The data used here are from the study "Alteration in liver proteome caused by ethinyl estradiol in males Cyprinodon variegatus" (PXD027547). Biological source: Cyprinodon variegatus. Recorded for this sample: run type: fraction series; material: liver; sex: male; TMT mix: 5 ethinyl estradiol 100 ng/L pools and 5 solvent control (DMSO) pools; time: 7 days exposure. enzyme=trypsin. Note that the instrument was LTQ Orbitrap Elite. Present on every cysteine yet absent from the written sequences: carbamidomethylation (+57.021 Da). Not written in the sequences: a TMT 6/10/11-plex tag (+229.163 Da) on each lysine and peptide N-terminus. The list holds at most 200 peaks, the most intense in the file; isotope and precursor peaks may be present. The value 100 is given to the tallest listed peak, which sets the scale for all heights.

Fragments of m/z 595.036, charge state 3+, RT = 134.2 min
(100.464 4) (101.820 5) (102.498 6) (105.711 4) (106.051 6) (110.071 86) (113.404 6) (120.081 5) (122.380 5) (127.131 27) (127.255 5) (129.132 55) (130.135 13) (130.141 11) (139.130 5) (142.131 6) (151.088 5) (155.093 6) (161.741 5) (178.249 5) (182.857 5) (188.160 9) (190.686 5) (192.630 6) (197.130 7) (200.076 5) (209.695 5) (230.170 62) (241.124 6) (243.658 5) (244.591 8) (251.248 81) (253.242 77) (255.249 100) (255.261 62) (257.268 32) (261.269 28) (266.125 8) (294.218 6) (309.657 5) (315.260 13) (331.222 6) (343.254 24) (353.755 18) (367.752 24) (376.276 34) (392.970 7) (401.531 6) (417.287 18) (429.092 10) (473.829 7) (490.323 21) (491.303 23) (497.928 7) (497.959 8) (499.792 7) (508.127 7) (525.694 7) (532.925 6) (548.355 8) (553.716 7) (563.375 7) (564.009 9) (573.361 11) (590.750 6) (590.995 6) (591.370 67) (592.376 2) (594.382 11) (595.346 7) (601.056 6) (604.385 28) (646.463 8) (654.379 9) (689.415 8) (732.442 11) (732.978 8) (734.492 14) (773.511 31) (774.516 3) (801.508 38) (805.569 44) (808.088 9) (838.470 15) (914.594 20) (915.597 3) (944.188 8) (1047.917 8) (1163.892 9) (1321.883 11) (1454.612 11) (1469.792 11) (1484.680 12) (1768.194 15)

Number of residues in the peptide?
Length: 11 residues.

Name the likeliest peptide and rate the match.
{"IFTPLLHQIDK": "99%"}

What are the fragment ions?
376.276: y1; 491.303: y2; 604.385: y3; 732.442: y4; 343.254: b1; 490.323: b2; 591.370: b3; 801.508: b5; 914.594: b6; 573.361: b3-18; 315.260: a1; 563.375: a3; 773.511: a5; 110.071: immonium H; 120.081: immonium F; 230.170: intact tag; 127.131: reporter; 129.132: reporter; 130.135: reporter; 130.141: reporter; 592.376: b3+i; 774.516: a5+i; 915.597: b6+i

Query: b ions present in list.
b1, b2, b3, b5 and b6.